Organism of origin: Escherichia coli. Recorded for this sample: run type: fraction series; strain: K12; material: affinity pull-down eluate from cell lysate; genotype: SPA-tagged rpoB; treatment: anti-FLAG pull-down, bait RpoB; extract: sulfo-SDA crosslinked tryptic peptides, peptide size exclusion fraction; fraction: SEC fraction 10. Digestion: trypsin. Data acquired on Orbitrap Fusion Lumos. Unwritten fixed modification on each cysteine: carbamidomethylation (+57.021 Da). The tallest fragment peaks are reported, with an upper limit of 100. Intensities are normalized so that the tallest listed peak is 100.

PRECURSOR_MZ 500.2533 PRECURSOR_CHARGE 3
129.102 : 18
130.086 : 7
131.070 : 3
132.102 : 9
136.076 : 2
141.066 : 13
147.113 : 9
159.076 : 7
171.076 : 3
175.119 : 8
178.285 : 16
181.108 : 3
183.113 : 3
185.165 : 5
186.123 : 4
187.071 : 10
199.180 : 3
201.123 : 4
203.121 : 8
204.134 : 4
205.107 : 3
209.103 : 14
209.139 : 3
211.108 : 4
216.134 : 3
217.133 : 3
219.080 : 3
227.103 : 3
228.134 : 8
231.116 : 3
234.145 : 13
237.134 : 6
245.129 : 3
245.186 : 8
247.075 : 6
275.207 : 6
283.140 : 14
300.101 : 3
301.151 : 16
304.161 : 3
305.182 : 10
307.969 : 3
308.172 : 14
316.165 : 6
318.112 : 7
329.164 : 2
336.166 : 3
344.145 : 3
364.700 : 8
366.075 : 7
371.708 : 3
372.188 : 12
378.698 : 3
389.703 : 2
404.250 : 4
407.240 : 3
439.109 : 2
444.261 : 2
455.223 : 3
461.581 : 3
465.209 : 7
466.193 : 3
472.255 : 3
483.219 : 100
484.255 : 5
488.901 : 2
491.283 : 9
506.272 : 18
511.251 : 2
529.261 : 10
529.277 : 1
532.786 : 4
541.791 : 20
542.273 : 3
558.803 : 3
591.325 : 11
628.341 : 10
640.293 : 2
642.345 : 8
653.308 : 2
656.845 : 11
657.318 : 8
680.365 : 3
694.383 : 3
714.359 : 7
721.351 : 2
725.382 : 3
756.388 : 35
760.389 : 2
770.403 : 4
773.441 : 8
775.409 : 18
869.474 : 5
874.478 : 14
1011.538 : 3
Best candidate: ADMVAHVFHSVASK
Estimated probability: 99%
Other possibilities: none close
PTMs: none | Chemical formula: C66H103N19O19S | Precursor mass error: -1.2 ppm | Matched intensity: 32% | Backbone bonds with an ion: 13 of 13 | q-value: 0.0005 | Protein's organism: Escherichia coli | Observed mass: 1497.738 Da | Residues whose order the peaks leave open: none
Fragment annotation: [(129.10, "y1-H2O"), (130.09, "y1-NH3"), (147.11, "y1"), (159.08, "a2"), (187.07, "b2"), (216.13, "y2-H2O"), (234.15, "y2"), (300.10, "b3-H2O"), (305.18, "y3"), (308.17, "internal-VAH"), (318.11, "b3"), (404.25, "y4"), (407.24, "internal-VAHV"), (491.28, "y5"), (506.27, "y9^2+"), (532.79, "y10-H2O^2+"), (541.79, "y10^2+"), (591.33, "y11^2+"), (628.34, "y6"), (656.85, "y12^2+"), (714.36, "y13^2+"), (775.41, "y7"), (874.48, "y8"), (1011.54, "y9")]